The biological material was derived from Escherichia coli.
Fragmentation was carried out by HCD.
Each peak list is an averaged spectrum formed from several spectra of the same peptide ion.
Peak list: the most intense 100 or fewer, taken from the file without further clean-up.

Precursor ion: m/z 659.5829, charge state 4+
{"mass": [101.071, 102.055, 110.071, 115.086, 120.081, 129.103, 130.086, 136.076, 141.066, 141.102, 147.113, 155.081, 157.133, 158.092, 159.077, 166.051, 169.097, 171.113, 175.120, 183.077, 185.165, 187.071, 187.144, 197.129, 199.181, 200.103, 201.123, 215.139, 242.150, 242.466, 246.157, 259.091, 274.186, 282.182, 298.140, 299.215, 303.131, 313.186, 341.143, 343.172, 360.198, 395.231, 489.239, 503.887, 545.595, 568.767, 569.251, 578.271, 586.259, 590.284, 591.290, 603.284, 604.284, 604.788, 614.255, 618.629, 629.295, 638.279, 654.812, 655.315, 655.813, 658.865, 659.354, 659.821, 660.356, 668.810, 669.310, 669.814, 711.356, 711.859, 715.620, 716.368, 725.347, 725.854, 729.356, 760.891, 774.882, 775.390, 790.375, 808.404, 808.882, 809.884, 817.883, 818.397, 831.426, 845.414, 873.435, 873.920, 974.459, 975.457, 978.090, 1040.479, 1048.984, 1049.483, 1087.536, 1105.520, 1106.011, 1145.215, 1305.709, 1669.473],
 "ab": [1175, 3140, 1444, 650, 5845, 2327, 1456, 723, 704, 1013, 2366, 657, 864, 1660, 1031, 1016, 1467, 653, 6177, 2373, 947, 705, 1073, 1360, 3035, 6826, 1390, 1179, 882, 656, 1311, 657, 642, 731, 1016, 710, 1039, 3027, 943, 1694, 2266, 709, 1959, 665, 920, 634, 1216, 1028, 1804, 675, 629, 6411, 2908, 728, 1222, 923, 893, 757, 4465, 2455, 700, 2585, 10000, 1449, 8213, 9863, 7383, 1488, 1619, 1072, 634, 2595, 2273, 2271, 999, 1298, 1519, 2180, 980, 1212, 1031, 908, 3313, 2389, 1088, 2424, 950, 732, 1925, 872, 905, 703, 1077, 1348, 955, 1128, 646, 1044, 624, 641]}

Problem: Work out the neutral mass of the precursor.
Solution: The m/z less the proton mass (1.00728), all multiplied by 4, is 2634.302 Da.

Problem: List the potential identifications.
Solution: AQILLGEF[+47.9847]ESAEIVLEELNENAR (confidence 0.99)

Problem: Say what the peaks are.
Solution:
101.071	Imm-Q
102.055	Imm-E
120.081	Imm-F
158.092	y1-17
175.120	y1
183.077	b2-17
200.103	b2
246.157	y2
313.186	b3
343.172	y3-17
360.198	y3
489.239	y4
586.259	y5-17
603.284	y5
604.284	y5 M+1
716.368	y6
845.414	y7
974.459	y8
975.457	y8 M+1
1040.479	y18-17^2
1048.984	y18^2
1049.483	y18^2 M+1
1087.536	y9
1105.520	y19^2
1106.011	y19^2 M+1

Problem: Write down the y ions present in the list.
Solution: y1, y2, y3, y4, y5, y6, y7, y8, y9, y18 and y19.

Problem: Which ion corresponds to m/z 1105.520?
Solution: Assignment for m/z 1105.520: y19^2, i.e. the last 19 residues (LGEFESAEIVLEELNENAR), charge 2+.

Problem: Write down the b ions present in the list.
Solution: b2 and b3.